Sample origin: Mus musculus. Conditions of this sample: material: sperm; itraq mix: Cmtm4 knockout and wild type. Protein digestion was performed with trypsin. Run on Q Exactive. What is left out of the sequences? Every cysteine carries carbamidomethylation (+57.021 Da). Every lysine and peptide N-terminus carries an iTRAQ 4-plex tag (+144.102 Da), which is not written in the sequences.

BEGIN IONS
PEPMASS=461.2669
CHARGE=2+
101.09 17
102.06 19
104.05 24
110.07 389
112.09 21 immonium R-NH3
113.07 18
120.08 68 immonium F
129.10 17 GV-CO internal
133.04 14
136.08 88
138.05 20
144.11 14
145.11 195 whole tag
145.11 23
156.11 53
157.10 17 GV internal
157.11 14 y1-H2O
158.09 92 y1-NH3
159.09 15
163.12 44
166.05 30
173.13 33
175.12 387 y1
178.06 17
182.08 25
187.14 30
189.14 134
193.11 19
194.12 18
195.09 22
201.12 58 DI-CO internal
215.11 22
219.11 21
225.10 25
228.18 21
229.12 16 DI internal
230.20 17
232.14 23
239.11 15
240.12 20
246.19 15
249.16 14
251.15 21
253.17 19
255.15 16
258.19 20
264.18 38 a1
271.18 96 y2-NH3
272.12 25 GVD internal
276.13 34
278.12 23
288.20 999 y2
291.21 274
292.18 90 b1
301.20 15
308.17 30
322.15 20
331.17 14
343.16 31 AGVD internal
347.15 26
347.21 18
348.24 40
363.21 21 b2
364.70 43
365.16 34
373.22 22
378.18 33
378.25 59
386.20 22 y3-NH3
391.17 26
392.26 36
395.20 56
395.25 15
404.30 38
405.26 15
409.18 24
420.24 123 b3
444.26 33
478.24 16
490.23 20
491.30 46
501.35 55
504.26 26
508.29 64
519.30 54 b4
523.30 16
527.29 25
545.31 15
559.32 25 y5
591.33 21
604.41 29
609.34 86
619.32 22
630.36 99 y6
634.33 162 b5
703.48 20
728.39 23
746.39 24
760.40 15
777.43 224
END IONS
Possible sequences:
1. FAGVDIR	high
Mods: only the fixed ones
Elemental formula: C39[13C]3H68N11[15N]O11
Bonds covered: 6 of 6
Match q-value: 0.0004
Protein: Small ribosomal subunit protein uS9 (Rps16, P14131)
Taxon: Mus musculus
Neutral mass: 920.519 Da
Order not fixed by the main ion series: none